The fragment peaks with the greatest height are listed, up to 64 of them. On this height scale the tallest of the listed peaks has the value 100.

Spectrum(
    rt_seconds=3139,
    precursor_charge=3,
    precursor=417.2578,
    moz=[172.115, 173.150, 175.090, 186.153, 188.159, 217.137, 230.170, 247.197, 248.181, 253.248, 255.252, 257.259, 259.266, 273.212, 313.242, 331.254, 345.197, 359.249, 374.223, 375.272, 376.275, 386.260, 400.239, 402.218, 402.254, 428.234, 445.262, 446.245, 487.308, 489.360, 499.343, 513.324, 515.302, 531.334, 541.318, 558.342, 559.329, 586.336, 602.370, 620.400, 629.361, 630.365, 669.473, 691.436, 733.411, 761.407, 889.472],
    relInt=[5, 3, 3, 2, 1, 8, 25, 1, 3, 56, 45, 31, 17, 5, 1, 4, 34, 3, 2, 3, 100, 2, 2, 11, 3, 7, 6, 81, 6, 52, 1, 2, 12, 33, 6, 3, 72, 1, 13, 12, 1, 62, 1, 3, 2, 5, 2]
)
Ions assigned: y1 +K[TMT6plex] at 376.275, y2 +I at 489.360, y3 +M at 620.400, y4 +A at 691.436, b1 +[TMT6plex]-D at 345.197, b2 +T at 446.245, b3 +L at 559.329, b4 +A at 630.365, b5 +M at 761.407, y1-17 at 359.249, b2-18 at 428.234, b3-18 at 541.318, a3 at 531.334, a4 at 602.370, a5 at 733.411, tag ion at 230.170
Putative peptide: [TMT6plex]-DTLAMIK[TMT6plex] 0.99
Formula: C50[13C]8H102N10[15N]2O15S | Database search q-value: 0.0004 | From protein: NADPH-dependent aldehyde reductase 1 (KIW84_030484, A0A9D4XPH4) | Protein positions: 84-90 | Protein's organism: Pisum sativum | Measured neutral mass: 1248.752 Da | Stretches of unproven order: none

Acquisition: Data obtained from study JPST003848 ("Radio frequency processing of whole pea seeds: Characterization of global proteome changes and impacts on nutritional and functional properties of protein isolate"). Sample species: Lathyrus oleraceus subsp. oleraceus. Sample conditions: material: seed protein isolate. For digestion, trypsin was used. For these measurements the instrument was Q Exactive.